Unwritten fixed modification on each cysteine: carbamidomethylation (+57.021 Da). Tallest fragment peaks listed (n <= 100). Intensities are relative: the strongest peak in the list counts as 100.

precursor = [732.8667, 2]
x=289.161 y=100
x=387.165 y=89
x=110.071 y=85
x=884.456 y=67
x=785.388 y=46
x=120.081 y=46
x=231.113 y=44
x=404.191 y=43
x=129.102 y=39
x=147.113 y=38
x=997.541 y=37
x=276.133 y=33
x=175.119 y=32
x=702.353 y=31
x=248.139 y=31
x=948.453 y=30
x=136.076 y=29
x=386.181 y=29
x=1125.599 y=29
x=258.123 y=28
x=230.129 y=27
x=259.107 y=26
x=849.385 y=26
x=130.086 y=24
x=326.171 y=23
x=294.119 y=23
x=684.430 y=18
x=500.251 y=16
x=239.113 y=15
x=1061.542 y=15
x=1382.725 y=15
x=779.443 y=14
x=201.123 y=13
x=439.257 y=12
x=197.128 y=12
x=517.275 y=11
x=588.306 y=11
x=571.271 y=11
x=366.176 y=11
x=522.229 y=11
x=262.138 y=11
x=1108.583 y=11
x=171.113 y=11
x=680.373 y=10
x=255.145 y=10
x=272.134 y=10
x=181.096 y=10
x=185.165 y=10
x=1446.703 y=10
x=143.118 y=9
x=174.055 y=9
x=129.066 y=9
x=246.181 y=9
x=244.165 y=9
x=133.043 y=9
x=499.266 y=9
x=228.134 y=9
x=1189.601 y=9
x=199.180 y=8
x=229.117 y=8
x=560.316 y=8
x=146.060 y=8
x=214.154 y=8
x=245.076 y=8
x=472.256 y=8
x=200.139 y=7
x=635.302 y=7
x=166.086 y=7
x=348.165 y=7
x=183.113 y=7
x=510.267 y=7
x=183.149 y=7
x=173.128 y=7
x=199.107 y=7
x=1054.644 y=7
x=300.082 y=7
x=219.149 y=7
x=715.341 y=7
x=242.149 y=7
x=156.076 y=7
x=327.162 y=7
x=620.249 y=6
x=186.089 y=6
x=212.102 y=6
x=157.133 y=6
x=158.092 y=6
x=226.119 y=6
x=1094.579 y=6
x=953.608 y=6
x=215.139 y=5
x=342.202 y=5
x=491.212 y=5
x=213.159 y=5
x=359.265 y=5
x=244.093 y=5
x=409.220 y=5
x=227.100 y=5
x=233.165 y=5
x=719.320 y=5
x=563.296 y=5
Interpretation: QFQIVM[+15.9949]NALDNR
Confidence in the match: very high, 99%
Modified residues: oxidation on M6
Formula: C62H101N19O20S
Calculated monoisotopic mass: 1463.7191 Da
Matched intensity: 48%
Bonds covered: 10 of 11
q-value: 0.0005
Neutral mass: 1463.719 Da
Order taken from the database: Q1-F2
Ions assigned: 120.081 [imm F]; 158.092 [y_1-17]; 175.119 [y_1]; 248.139 [a_2]; 258.123 [b_2-18]; 259.107 [b_2-17]; 272.134 [y_2-17]; 276.133 [b_2]; 289.161 [y_2]; 386.181 [b_3-18]; 387.165 [b_3-17]; 404.191 [b_3]; 499.266 [b_4-18]; 500.251 [b_4-17]; 517.275 [b_4]; 588.306 [y_5]; 702.353 [y_6]; 785.388 [y_7-64]; 849.385 [y_7]; 884.456 [y_8-64]; 948.453 [b_8]; 997.541 [y_9-64]; 1061.542 [b_9]; 1125.599 [y_10-64]; 1189.601 [y_10]

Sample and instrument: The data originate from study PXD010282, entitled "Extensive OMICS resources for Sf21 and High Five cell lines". Species in the dataset: Spodoptera frugiperda and Trichoplusia ni. Recorded for this sample: strain: Sf21; material: cells; extract: tryptic peptides, high pH reversed-phase prefractionated; method: MaxQuant Andromeda peak list, HCD FTMS. Peptides were generated by digestion with trypsin. Where isotope peaks gave a fragment's charge, it was converted to its singly charged m/z.